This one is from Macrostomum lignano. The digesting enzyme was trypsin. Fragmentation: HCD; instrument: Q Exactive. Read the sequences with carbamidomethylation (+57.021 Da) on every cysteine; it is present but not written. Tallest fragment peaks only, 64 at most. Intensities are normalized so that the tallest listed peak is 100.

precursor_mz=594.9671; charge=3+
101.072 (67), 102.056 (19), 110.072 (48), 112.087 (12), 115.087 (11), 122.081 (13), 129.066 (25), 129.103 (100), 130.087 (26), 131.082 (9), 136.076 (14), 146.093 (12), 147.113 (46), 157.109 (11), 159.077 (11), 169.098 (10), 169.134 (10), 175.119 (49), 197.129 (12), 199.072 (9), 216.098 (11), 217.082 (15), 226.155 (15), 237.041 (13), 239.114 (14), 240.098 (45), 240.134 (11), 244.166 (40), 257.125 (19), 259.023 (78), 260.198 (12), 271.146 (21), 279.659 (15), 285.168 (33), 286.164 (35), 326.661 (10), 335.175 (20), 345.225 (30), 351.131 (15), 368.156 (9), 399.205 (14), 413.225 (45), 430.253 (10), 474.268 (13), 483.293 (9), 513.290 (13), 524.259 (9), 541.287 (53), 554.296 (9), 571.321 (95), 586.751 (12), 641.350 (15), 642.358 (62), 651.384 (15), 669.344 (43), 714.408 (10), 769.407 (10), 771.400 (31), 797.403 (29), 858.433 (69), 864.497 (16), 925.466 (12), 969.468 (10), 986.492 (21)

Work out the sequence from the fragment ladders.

The precursor has m/z 594.9671 and charge 3+, which gives a neutral mass of 1781.879 Da.

y ions read from the C-terminal end; the starting point is water plus a proton (19.018):
y1 175.119: +156.101 = R
y3 345.225: +170.106 = possibly A + V, or G + L/I (order not shown)
y4 474.268: +129.043 = E
y5 571.321: +97.053 = P
y6 642.358: +71.037 = A
y7 771.400: +129.042 = E
y8 858.433: +87.033 = S
y9 986.492: +128.059 = Q
Beyond the last y ion, up to the whole peptide (MH+): 796.39 = a gap (residues unknown)

Start at 1.007 (a proton) and follow the b series from the N-terminus:
b2 285.168: +284.161 = possibly Q + R (order not shown)
b3 413.225: +128.057 = Q
b4 541.287: +128.062 = Q
b5 669.344: +128.057 = Q
b6 797.403: +128.059 = Q
b7 925.466: +128.063 = Q

From these steps alone: {284.161}QQQQQSEAPE{170.106}R.

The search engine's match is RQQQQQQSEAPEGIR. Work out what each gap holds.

RQ accounts for the 284.161 gap (calc. 284.160).
GI accounts for the 170.106 gap (calc. 170.106).
Peptide mass: 1781.877 Da (calculated).

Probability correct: 0.99
Labelled peaks: immonium Q = 101.07, immonium E = 102.06, immonium R-NH3 = 112.09, y1-H2O = 157.11, internal AP = 169.10, y1 = 175.12, internal SE-H2O = 199.07, internal QS = 216.10, internal SE = 217.08, internal QQ = 257.13, b4++ = 271.15, b2 = 285.17, y5++ = 286.16, b5-NH3++ = 326.66, b5++ = 335.18, y3 = 345.23, b6++ = 399.21, b3 = 413.23, y4 = 474.27, a4 = 513.29, b4-NH3 = 524.26, b4 = 541.29, y5-NH3 = 554.30, y5 = 571.32, a5 = 641.35, y6 = 642.36, b5 = 669.34, a6 = 769.41, y7 = 771.40, b6 = 797.40, y8 = 858.43, b7 = 925.47, y9-NH3 = 969.47, y9 = 986.49